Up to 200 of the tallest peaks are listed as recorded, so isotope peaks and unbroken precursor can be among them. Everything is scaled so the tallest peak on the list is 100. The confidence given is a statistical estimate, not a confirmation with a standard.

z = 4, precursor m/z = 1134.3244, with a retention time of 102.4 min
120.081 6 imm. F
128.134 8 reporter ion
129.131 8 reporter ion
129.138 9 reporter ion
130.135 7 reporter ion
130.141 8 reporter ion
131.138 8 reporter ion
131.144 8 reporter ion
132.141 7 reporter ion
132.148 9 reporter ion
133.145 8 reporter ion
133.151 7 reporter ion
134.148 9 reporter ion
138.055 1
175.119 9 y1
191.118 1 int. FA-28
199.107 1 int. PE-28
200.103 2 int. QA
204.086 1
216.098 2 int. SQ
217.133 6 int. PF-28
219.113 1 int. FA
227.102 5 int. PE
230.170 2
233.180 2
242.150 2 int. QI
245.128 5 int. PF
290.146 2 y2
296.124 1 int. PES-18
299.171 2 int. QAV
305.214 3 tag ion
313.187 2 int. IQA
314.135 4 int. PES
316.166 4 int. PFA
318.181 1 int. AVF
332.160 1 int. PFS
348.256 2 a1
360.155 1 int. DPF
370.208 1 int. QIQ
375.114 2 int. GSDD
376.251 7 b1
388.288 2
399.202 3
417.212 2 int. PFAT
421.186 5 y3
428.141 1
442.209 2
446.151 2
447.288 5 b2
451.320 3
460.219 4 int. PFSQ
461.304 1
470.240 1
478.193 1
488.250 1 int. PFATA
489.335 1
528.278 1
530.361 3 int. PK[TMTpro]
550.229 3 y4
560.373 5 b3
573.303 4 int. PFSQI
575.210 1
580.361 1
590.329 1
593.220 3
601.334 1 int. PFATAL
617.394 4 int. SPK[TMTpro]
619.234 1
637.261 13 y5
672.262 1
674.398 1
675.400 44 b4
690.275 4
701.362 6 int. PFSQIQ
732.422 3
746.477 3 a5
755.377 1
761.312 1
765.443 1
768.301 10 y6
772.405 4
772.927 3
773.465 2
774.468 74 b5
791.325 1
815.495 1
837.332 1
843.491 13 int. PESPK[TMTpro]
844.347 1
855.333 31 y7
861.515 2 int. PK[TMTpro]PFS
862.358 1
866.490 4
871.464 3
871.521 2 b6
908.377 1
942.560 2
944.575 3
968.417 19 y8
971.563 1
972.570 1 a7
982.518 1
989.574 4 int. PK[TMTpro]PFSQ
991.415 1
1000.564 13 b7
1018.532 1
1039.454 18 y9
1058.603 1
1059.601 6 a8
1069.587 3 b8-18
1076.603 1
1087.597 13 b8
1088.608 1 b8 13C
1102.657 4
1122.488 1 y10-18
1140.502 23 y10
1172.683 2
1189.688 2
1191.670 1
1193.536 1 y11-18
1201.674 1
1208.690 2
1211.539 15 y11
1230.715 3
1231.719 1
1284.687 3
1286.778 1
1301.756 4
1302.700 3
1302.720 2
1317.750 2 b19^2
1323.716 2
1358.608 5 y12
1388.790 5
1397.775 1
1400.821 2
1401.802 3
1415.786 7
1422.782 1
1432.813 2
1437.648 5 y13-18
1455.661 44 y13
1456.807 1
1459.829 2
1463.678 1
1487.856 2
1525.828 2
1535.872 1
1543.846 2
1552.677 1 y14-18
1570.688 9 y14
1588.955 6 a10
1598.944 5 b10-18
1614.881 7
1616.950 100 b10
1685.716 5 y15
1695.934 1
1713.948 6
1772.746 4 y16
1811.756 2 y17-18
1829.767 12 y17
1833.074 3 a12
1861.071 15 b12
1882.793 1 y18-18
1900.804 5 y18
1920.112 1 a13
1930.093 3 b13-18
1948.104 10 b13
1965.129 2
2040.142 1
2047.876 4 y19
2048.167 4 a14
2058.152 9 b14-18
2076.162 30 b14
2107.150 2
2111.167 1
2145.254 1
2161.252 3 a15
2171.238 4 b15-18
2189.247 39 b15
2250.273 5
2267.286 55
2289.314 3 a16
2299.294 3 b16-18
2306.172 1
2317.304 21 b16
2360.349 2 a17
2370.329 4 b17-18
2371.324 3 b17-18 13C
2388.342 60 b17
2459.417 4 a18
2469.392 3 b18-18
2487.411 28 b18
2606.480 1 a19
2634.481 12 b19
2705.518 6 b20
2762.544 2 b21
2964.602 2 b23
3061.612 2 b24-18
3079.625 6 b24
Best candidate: [TMTpro]-AALDVPESPK[TMTpro]PFSQIQAVFAGSDDPFATALSMSEMDR (prob. 0.99)
PTMs: a TMTpro tag on the N-terminus and a TMTpro tag on K10; Chemical formula: C188[13C]14H315N45[15N]4O64S2; Bond coverage: 34 of 36; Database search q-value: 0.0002; Measured neutral mass: 4533.268 Da

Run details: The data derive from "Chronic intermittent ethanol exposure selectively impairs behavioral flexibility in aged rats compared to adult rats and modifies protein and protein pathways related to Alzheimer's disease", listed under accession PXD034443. Origin (species): Rattus norvegicus. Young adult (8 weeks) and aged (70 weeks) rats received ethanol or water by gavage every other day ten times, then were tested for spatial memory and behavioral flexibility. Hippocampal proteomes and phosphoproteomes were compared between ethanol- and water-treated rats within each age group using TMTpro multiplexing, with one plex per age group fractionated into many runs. The sample: material: hippocampus; time: aged (70 weeks old at start); tmt mix: ethanol gavage and water gavage rats; fraction: 6. The enzyme used for digestion was trypsin. Measured on Q Exactive HF.